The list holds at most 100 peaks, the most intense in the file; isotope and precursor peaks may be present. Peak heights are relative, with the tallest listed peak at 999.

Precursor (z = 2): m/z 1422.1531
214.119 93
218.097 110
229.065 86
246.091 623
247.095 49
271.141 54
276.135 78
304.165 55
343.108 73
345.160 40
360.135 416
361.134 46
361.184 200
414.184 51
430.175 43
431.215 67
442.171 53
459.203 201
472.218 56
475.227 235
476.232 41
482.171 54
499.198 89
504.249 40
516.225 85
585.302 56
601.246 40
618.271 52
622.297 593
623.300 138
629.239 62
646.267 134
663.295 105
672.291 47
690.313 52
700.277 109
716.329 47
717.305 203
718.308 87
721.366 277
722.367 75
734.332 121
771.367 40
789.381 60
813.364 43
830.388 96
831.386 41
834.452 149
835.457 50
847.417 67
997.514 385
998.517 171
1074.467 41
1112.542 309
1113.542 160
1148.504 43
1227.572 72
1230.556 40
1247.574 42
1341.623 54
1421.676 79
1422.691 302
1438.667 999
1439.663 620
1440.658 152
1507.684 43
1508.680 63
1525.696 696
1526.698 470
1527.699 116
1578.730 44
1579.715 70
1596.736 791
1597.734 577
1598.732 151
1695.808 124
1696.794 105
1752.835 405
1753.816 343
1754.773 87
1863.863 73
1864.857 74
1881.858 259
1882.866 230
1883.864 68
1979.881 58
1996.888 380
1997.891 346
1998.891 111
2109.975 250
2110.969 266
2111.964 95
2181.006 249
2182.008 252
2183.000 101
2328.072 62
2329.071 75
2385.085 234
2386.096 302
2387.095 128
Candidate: NMNVGFALDEGVASPNDDYLVFNGER 99%
Modifications: none
Calculated monoisotopic mass: 2842.2868 Da
Precursor error: +1.7 ppm
Matched intensity: 85%
Bond coverage: 23 of 25
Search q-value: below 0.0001
Residues the ladder does not order: N1-M2, E25-R26
Assignments:
m/z 1438.67: y12
m/z 1596.74: y14
m/z 1525.70: y13
m/z 246.09: b2
m/z 1439.66: y12 isotope
m/z 622.30: y5
m/z 1597.73: y14 isotope
m/z 1526.70: y13 isotope
m/z 360.14: b3
m/z 1752.84: y16
m/z 997.51: y8
m/z 1996.89: y18
m/z 1997.89: y18 isotope
m/z 1112.54: y9
m/z 721.37: y6
m/z 2110.97: y19 isotope
m/z 1881.86: y17
m/z 2182.01: y20 isotope
m/z 2109.98: y19
m/z 2181.01: y20
m/z 475.23: y4
m/z 1882.87: y17 isotope
m/z 717.31: b7-NH3
m/z 459.20: b4
m/z 361.18: y3
m/z 998.52: y8 isotope
m/z 1113.54: y9 isotope
m/z 1440.66: y12 2nd isotope
m/z 1598.73: y14 2nd isotope
m/z 834.45: y7
m/z 623.30: y5 isotope
m/z 646.27: b6-NH3
m/z 1695.81: y15
m/z 734.33: b7
m/z 1527.70: y13 2nd isotope
m/z 1998.89: y18 2nd isotope
m/z 218.10: a2
m/z 663.30: b6
m/z 2183.00: y20 2nd isotope
m/z 830.39: b8-NH3
m/z 2111.96: y19 2nd isotope
m/z 214.12: int(NV)
m/z 499.20: b5-NH3
m/z 718.31: int(PNDDYL)
m/z 229.07: b2-NH3
m/z 516.23: b5
m/z 276.14: int(GFA)
m/z 722.37: y6 isotope
m/z 2329.07: y21 isotope
m/z 1864.86: y17-H2O isotope
m/z 1863.86: y17-H2O
m/z 343.11: b3-NH3
m/z 1227.57: y10
m/z 1579.72: y14-NH3
m/z 1883.86: y17 2nd isotope
m/z 847.42: b8
m/z 1508.68: y13-NH3
m/z 2328.07: y21
m/z 1979.88: y18-NH3
m/z 304.17: y2
m/z 1341.62: y11
m/z 271.14: int(NVG)
m/z 835.46: y7 isotope
m/z 247.10: b2 isotope
m/z 1578.73: y14-H2O
m/z 1507.68: y13-H2O
m/z 1148.50: b11
m/z 1247.57: b12
m/z 831.39: b8-NH3 isotope
m/z 1074.47: b10-NH3
m/z 476.23: y4 isotope
m/z 345.16: int(MNV)
m/z 1230.56: b12-NH3

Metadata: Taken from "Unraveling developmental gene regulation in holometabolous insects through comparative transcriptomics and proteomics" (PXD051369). Organism: Bombyx mori. The sample: material: whole animal; time: pupa, day 3 post-pupation; stage: pupa. The sample was digested using trypsin. Fragment spectra were generated by HCD and measured on Orbitrap Exploris 480.